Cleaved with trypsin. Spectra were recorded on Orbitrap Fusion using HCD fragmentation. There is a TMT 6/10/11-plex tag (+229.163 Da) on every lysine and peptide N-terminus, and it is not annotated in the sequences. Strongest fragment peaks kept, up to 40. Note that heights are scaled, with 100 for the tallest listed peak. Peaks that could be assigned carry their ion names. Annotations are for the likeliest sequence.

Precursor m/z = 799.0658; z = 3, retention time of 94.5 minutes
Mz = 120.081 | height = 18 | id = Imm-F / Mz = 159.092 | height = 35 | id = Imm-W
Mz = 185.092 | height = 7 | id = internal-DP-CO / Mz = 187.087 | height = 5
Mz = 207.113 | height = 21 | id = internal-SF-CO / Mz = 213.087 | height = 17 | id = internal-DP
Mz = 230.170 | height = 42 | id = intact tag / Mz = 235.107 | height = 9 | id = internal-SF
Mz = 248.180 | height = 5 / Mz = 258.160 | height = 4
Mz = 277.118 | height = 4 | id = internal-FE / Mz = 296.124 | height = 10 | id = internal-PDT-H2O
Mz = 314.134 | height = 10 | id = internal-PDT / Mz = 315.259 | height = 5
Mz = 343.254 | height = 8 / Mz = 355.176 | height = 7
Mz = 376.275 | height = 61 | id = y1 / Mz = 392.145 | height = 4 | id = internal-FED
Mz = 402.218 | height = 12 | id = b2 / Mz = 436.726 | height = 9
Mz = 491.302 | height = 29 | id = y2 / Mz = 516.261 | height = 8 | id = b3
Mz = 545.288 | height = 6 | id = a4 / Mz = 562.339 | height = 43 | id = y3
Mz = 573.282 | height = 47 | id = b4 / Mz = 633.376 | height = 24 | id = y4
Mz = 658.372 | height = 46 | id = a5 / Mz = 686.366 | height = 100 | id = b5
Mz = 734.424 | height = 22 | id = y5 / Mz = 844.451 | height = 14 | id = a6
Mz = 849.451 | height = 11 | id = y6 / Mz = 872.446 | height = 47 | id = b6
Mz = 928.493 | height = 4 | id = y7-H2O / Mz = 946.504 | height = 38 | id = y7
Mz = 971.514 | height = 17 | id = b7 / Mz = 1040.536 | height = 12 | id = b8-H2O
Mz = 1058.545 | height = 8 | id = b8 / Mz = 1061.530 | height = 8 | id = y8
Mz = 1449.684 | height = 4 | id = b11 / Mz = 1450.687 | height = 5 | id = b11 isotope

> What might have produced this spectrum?
GDNGIWVSFEDPDTAADK [firm]

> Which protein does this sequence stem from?
Imaginal disk growth factor 6 (Idgf6, Q23997), residues 392 to 409.

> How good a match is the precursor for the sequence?
Theoretical m/z = 799.0654, thus error = +0.4 ppm.